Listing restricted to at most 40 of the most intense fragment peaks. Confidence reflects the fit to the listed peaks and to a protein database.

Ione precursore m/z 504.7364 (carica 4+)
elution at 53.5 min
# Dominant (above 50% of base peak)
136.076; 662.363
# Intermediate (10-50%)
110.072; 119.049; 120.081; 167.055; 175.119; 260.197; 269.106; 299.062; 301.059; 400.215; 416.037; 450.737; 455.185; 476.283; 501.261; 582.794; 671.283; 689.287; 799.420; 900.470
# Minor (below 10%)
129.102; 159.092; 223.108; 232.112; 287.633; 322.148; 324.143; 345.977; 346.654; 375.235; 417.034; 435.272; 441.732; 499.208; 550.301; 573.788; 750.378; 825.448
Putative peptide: MHWFSYYTTHWTSLR
Reliability: confident
Mods: none | Calculated monoisotopic mass: 2014.9148 Da | Precursor error: +0.8 ppm | Explained intensity: 72% | Neutral mass: 2014.916 Da | Order taken from the database: M1-H2, F4-S5, S13-L14
Peak assignments: immonium Y 136.076, y5 662.363, b2 269.106, y6^2 400.215, y9^2 582.794, b3 455.185, y4 476.283, immonium H 110.072, y8^2 501.261, y6 799.420, b5-H2O 671.283, y1 175.119, y7^2 450.737, immonium F 120.081, b5 689.287, y7 900.470, y9-H2O^2 573.788, y3 375.235, y7-H2O^2 441.732, immonium W 159.092, HW internal 324.143, b7-H2O^2 499.208

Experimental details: The biological source of the sample is Homo sapiens. The proteins underwent trypsin digestion. Fragmented using HCD.